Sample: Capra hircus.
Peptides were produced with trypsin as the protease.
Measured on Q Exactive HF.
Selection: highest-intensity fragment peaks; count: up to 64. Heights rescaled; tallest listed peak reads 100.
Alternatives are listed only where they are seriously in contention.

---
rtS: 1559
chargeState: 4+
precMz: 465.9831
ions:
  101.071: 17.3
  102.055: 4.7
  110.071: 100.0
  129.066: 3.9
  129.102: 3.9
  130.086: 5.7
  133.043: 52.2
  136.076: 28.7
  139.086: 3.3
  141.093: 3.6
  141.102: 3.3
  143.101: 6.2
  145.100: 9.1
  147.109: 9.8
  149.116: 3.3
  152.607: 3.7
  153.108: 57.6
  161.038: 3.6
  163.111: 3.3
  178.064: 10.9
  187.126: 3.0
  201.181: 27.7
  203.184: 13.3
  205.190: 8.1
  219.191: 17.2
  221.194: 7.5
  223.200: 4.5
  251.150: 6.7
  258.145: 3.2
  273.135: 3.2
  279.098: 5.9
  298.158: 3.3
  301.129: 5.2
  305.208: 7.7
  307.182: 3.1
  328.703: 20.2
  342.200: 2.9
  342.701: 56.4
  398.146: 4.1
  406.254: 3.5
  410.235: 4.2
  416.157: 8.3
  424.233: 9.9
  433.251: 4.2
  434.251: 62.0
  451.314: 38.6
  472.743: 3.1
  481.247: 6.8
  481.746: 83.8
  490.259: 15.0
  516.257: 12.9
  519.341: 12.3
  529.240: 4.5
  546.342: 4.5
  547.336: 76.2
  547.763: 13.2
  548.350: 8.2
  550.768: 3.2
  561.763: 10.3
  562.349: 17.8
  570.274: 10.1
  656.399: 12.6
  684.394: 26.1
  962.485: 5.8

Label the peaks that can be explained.
451.314 = y_1, 434.251 = b_1, 547.336 = b_2, 684.394 = b_3, 342.701 = b_3(2+), 424.233 = b_4(2+), 962.485 = b_5, 481.746 = b_5(2+), 561.763 = b_6(2+), 562.349 = y_2-NH3, 472.743 = b_5-H2O(2+), 406.254 = a_1, 519.341 = a_2, 656.399 = a_3, 251.150 = internal LH, 273.135 = internal HY-CO, 279.098 = internal YD, 301.129 = internal HY, 416.157 = internal HYD, 529.240 = internal LHYD, 101.071 = Q immonium, 102.055 = E immonium, 110.071 = H immonium, 133.043 = C(cam) immonium, 136.076 = Y immonium, 305.208 = whole tag

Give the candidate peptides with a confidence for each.
[iTRAQ8plex]-ELHYDC[Carbamidomethyl]C[Carbamidomethyl]QK[iTRAQ8plex]
Chance of being right: 99%

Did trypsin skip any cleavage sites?
No site was missed.

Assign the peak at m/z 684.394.
m/z 684.394 is assigned as b_3, that is, the first 3 residues (ELH), charge 1+.